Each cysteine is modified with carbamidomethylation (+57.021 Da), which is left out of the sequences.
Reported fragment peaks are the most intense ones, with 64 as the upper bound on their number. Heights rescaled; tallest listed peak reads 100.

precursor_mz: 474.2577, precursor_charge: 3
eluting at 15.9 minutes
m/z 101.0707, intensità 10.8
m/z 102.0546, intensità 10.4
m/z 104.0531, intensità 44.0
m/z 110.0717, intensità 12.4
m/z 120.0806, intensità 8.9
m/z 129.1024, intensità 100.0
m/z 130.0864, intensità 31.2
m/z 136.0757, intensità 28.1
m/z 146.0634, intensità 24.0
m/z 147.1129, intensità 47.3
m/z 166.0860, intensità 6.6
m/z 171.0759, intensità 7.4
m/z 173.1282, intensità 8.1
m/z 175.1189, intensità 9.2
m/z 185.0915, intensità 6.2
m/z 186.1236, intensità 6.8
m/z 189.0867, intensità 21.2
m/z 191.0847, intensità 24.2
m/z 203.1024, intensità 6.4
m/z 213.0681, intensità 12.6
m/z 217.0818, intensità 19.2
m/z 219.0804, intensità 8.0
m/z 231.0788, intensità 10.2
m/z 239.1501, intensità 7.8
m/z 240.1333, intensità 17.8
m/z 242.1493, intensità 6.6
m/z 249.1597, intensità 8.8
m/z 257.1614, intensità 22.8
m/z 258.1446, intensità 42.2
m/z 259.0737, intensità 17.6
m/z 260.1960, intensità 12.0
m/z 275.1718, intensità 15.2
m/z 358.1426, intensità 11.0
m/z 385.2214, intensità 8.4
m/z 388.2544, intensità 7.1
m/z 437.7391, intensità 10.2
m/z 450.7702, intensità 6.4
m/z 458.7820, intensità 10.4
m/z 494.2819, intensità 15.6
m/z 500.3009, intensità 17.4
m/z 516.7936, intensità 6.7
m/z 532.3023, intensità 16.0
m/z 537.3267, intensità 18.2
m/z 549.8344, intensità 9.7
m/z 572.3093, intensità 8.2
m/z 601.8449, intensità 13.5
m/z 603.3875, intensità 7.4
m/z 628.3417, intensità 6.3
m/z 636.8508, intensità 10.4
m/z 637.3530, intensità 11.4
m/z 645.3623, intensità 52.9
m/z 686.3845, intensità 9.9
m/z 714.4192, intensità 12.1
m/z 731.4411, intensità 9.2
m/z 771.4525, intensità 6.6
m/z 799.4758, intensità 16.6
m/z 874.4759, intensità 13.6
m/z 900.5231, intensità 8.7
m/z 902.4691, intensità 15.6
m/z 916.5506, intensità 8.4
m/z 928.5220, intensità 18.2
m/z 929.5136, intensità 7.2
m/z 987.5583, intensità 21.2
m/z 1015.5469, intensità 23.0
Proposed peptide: MSEGGRKSSLLQK
Estimated confidence: secure, 99%
Mods: none
Molecular formula: C58H105N19O20S
Mass error: +0.6 ppm
Explained intensity: 47%
Backbone bonds with an ion: 6 of 12
Neutral mass: 1419.751 Da
Assigned peaks:
| m/z | ion |
|---|---|
| 129.1024 | y(1)-H2O |
| 645.3623 | y(12)++ |
| 147.1129 | y(1) |
| 104.0531 | immonium M |
| 258.1446 | y(2)-NH3 |
| 130.0864 | y(1)-NH3 |
| 191.0847 | a(2) |
| 257.1614 | y(2)-H2O |
| 537.3267 | y(10)++ |
| 500.3009 | y(9)-NH3++ |
| 275.1718 | y(2) |
| 601.8449 | y(11)++ |
| 637.3530 | y(12)-NH3++ 13C |
| 101.0707 | immonium Q |
| 636.8508 | y(12)-NH3++ |
| 102.0546 | immonium E |
| 219.0804 | b(2) |
| 388.2544 | y(3) |

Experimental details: Fragmentation = HCD. These are synthetic peptides, not a digest.